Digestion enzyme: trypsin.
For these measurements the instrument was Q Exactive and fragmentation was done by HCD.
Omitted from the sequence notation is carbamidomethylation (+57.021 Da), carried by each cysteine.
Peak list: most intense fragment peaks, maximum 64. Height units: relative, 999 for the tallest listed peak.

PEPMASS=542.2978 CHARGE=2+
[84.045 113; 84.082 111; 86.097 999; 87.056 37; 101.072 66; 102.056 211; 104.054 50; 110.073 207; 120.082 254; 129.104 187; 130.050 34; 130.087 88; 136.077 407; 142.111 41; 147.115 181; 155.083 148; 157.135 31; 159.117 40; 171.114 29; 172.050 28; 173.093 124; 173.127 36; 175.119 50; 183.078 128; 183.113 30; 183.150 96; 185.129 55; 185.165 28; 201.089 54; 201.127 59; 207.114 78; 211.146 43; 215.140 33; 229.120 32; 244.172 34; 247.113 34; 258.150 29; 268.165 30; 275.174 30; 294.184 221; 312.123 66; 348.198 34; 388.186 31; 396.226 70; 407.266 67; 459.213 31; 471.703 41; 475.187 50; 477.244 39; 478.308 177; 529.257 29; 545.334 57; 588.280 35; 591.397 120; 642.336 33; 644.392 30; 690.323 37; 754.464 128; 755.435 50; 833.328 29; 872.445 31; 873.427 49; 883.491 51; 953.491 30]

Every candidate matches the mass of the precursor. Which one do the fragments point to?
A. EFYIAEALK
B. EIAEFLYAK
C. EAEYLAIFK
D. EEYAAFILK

C

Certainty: 99%
Interpreted peaks: {"imm(L/I)": 86.097, "imm(Y)": 136.077, "imm(F)": 120.082, "y2": 294.184, "a1": 102.056, "y1-H2O": 129.104, "y1": 147.115, "y4": 478.308, "y6": 754.464, "b2-H2O": 183.078, "a2": 173.093, "y5": 591.397, "imm(E-H2O)": 84.045, "imm(K-NH3)": 84.082, "y1-NH3": 130.087, "y3": 407.266, "b3-H2O": 312.123, "int(LA)": 185.129, "b2": 201.089, "y7": 883.491, "b4-H2O": 475.187, "b5-H2O": 588.280, "int(YLA)": 348.198, "int(LA-CO)": 157.135}